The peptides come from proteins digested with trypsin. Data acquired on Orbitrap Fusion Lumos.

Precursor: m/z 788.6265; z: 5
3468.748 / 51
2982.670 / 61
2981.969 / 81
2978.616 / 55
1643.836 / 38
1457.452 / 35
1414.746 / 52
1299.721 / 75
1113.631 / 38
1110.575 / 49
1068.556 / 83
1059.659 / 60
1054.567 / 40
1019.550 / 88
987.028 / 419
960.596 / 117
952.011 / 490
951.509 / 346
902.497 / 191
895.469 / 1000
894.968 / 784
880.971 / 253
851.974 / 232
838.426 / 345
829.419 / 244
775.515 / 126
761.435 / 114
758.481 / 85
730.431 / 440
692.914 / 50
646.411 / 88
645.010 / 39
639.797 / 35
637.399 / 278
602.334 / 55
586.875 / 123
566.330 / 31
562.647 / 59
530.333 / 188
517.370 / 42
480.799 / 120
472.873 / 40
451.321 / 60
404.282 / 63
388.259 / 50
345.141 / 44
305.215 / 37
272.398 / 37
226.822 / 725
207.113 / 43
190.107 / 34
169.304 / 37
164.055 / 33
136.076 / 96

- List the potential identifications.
  [TMTpro]-VLEN[Deamidated]AEGDRTTPSIIAYTQDGETLVGQPAK[TMTpro]R
Conf.: secure, 99%
Competing matches: -

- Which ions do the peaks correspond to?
  136.076 [immonium Y], 226.822 [y3^3], 305.215 [cleaved tag], 345.141 [int TQD], 388.259 [y4^2], 404.282 [b1], 480.799 [y6^2], 517.370 [b2], 530.333 [y7^2], 586.875 [y8^2], 637.399 [y9^2], 646.411 [b3], 692.914 [y10-H2O^2], 730.431 [y11^2], 758.481 [y4-NH3], 761.435 [b4], 775.515 [y4], 829.419 [b13-H2O^2], 838.426 [b13^2], 851.974 [y13^2], 894.968 [b14^2], 895.469 [b14^2+i], 902.497 [y14^2], 951.509 [b15^2], 952.011 [b15^2+i], 960.596 [y6], 987.028 [b16^2], 1019.550 [y16^2], 1059.659 [y7], 1068.556 [b17^2], 1110.575 [b18-NH3^2]

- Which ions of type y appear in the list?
  y3, y4, y6, y7, y8, y9, y11, y13, y14 and y16.

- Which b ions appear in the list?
  b1, b2, b3, b4, b13, b14, b15, b16 and b17.

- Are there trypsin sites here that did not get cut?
  Yes: after R9 and K30 (2 in all).

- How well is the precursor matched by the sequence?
  Against the calculated m/z of 788.6249, the error is +2.0 ppm.